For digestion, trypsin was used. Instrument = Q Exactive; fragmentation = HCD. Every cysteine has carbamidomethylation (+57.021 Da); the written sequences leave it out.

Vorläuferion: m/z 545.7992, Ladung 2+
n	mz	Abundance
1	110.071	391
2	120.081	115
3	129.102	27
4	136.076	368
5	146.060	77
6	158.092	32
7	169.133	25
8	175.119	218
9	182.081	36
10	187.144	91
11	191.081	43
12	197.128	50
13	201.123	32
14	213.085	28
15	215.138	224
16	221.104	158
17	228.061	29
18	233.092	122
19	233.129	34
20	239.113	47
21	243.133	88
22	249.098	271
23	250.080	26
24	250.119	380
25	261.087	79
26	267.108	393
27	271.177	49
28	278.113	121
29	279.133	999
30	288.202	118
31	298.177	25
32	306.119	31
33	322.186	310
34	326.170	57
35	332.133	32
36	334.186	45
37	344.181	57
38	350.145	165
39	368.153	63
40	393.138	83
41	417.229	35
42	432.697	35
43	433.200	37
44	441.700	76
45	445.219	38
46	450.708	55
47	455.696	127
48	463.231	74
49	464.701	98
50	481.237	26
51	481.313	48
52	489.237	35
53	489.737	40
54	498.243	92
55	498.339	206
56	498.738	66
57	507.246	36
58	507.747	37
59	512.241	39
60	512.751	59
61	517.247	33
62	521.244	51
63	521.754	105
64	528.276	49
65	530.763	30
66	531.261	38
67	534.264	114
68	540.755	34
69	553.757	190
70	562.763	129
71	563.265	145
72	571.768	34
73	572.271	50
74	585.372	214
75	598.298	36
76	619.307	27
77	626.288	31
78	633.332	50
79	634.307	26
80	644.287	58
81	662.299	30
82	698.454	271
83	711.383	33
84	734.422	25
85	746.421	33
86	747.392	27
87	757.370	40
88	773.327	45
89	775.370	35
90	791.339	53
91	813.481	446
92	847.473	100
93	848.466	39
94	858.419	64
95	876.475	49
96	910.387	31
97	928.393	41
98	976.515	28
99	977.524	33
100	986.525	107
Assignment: NYDLSPLLR
ID confidence: confident
Mods: none | Elemental formula: C49H79N13O15 | Monoisotopic mass: 1089.5819 Da | Precursor mass error: +1.8 ppm | Intensity explained: 27% | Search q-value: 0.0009 | Precursor neutral mass: 1089.584 Da
Interpreted peaks:
y1 175.119
y2 288.202
y4 498.339
y5 585.372
y6 698.454
y7 813.481
b2 278.113
b3 393.138
y1-17 158.092
y2-17 271.177
y4-17 481.313
b2-17 261.087
a2 250.119
int. LSP 298.177
Y immonium 136.076